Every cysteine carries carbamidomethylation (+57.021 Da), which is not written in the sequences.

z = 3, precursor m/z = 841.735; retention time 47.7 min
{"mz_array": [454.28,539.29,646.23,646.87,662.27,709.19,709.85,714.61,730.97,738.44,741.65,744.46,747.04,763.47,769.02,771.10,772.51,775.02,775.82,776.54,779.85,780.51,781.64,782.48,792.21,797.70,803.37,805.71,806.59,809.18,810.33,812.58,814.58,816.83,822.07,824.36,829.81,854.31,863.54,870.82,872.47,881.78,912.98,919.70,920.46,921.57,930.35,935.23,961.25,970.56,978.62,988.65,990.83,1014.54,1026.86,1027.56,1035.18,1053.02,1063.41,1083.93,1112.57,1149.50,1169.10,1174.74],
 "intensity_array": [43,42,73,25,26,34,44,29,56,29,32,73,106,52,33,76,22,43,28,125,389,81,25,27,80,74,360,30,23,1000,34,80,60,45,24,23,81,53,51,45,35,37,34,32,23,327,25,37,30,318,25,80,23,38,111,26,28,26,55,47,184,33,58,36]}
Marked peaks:
| m/z | ion |
|---|---|
| 744.46 | y6 |
| 863.54 | y14++ |
| 970.56 | y16++ |
| 1026.86 | y17++ |
| 1112.57 | y19++ |
| 1169.10 | y20++ |
| 988.65 | b18++ |
| 921.57 | y16-H3PO4++ |
| 779.85 | y13++ or y20+++ |
| 809.18 | precursor-H3PO4+++ |
Call: VSIGNITLS[Phospho]PAVSRHS[Phospho]PVQMNR
Chance of being right: 85%
Not ruled out: VSIGNITLS[Phospho]PAVS[Phospho]RHSPVQMNR - 10%
Same sequence; the site is what is uncertain.
Mods: phosphorylation on S9 and phosphorylation on S16
Formula: C100H173N33O37P2S
Bond coverage: 7 of 21
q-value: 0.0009
Organism: Mus musculus
Neutral mass: 2522.183 Da
Order taken from the database: V1-S2, G4-N5, T7-L8, S9-S16, P17-V18, Q19-R22

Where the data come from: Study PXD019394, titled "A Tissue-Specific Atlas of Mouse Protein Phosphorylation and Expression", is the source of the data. Organism of origin: Mus musculus. Experimental condition: run type: fraction series; material: testis; extract: phosphopeptides, SCX-IMAC enrichment; fraction: 8. Proteolytic enzyme: trypsin. Instrument: LTQ Orbitrap; fragmentation: CID. Expect fragment mass errors of up to 0.5 m/z.